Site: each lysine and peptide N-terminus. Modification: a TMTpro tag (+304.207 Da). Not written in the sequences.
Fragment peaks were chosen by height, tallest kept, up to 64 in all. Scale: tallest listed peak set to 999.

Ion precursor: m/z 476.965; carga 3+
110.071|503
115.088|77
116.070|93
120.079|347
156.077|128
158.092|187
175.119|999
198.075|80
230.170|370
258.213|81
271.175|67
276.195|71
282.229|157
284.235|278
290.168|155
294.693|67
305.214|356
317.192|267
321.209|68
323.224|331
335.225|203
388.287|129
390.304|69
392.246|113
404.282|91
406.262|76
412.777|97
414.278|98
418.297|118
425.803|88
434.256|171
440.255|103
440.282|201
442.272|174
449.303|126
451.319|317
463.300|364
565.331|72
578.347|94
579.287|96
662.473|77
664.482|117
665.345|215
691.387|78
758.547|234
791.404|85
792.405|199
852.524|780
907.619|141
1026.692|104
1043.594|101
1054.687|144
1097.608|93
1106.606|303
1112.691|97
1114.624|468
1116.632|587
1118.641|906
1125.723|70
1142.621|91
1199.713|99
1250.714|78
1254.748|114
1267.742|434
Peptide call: LKGFAER, very strong, 99%
PTMs: only the fixed ones
Molecular formula: C53[13C]14H111N13[15N]4O16
Order not shown by the fragments: none
Peaks accounted for: 175.119 is y1 | 579.287 is y5 | 418.297 is b1 | 425.803 is b2^2+ | 907.619 is b3 | 1054.687 is b4 | 1125.723 is b5 | 158.092 is y1-NH3 | 390.304 is a1 | 1026.692 is a4 | 120.079 is immonium F | 305.214 is cleaved tag

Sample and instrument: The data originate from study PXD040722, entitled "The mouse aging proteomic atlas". The material is from Mus musculus. Experimental condition: strain: C57BL/6J; genotype: wild type; mixed in run: ages 6, 15, 24 and 30 months. Digested with trypsin. Acquisition instrument: Orbitrap Fusion Lumos.